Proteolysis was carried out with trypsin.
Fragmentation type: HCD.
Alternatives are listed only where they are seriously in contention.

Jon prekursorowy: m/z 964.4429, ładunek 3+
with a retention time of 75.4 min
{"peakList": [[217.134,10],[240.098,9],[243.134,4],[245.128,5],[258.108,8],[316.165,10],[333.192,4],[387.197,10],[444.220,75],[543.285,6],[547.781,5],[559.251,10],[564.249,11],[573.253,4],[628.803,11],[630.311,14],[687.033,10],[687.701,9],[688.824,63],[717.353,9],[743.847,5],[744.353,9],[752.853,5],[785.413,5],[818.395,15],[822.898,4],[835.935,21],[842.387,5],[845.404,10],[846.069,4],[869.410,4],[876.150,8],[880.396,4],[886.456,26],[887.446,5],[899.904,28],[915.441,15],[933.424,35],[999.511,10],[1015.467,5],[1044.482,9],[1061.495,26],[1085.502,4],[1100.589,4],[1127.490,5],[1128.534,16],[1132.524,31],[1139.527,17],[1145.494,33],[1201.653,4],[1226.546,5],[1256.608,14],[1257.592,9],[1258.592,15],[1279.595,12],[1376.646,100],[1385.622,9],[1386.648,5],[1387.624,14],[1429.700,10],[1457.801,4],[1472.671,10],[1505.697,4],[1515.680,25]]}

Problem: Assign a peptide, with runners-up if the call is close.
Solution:
1) [Carbamyl]-SEPVKEESSELEQPFAQDTSSVGPDR - 99%

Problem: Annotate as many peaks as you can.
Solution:
m/z 217.134: internal-PF-CO
m/z 240.098: internal-EQ-H2O
m/z 243.134: internal-EL
m/z 245.128: internal-PF
m/z 258.108: internal-EQ
m/z 316.165: internal-PFA
m/z 387.197: y_3
m/z 444.220: y_4
m/z 543.285: y_5
m/z 559.251: internal-PFAQD
m/z 564.249: b_10-H2O 2+
m/z 573.253: b_10 2+
m/z 630.311: y_6
m/z 688.824: y_13 2+
m/z 717.353: y_7
m/z 743.847: y_14-H2O 2+
m/z 744.353: y_14-NH3 2+
m/z 752.853: y_14 2+
m/z 818.395: y_8
m/z 842.387: b_7
m/z 880.396: b_15 2+
m/z 933.424: y_9
m/z 1061.495: y_10
m/z 1127.490: b_10-H2O
m/z 1132.524: y_11
m/z 1145.494: b_10
m/z 1258.592: b_11
m/z 1279.595: y_12
m/z 1376.646: y_13
m/z 1387.624: b_12
m/z 1515.680: b_13

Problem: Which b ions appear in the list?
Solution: b7, b10, b11, b12, b13 and b15.

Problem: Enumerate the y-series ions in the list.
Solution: y3, y4, y5, y6, y7, y8, y9, y10, y11, y12, y13 and y14.

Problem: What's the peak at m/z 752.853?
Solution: m/z 752.853 is labelled y_14 2+, which refers to the last 14 residues (QPFAQDTSSVGPDR), charge 2+.